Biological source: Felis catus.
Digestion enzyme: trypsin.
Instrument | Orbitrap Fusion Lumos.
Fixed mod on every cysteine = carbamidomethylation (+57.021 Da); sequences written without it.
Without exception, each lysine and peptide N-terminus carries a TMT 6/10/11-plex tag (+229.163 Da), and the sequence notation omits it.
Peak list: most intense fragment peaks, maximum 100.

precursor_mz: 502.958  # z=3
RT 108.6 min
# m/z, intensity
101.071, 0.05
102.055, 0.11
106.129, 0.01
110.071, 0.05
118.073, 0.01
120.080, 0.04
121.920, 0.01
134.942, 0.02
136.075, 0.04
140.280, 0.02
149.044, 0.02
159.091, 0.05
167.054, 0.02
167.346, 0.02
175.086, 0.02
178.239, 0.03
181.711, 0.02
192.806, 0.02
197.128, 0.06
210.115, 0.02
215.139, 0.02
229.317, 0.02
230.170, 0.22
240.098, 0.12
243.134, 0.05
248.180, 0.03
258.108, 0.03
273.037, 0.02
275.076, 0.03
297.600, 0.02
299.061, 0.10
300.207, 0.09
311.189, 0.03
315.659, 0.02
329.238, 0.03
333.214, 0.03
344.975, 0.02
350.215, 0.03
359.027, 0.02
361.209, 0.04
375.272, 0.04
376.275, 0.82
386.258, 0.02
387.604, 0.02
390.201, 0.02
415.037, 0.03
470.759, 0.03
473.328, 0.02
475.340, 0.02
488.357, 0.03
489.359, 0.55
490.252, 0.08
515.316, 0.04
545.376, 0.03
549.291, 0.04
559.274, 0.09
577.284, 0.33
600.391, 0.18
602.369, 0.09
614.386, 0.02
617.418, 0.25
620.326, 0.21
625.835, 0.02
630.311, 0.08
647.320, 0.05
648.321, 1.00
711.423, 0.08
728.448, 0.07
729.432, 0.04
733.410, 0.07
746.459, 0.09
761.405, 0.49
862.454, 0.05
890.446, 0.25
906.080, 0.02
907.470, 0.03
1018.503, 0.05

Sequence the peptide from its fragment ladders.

Converting the precursor at m/z 502.958 (3+) to neutral mass gives 1505.852 Da.

With water plus a proton (19.018) as the starting point, the y ladder from the C-terminus reads:
y1 376.275: +357.257 = K(+229.16)
y2 489.359: +113.084 = L/I
y3 617.418: +128.059 = Q
y4 746.459: +129.041 = E
Last y ion to MH+: 760.40 = unidentified residues

The b-ion series, read from the N-terminus, with a start of 1.007 (one proton):
b1 361.209: +360.202 = M with the terminal +229.16
b2 490.252: +129.043 = E
b3 577.284: +87.032 = S
b4 648.321: +71.037 = A
b5 761.405: +113.084 = L/I
b6 890.446: +129.041 = E
b7 1018.503: +128.057 = Q
Remaining mass between the last b ion and MH+ - H2O: 470.35 = a gap that fits K(+229.16) + L/I (order open)

The spectrum matches MESALEQLK, whose calculated mass is 1505.853 Da. The mass differences alone cannot distinguish L from I.

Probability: 99%
Peaks accounted for: {"imm(Q)": 101.071, "imm(E)": 102.055, "int. LE-CO": 215.139, "tag ion": 230.170, "int. EQ-H2O": 240.098, "int. LE": 243.134, "int. EQ": 258.108, "a(1)": 333.214, "b(1)": 361.209, "y(1)": 376.275, "y(2)": 489.359, "b(2)": 490.252, "a(3)": 549.291, "b(3)-H2O": 559.274, "b(3)": 577.284, "y(3)-NH3": 600.391, "y(3)": 617.418, "a(4)": 620.326, "b(4)-H2O": 630.311, "b(4)": 648.321, "y(4)-H2O": 728.448, "y(4)-NH3": 729.432, "a(5)": 733.410, "y(4)": 746.459, "b(5)": 761.405, "a(6)": 862.454, "b(6)": 890.446, "b(7)": 1018.503}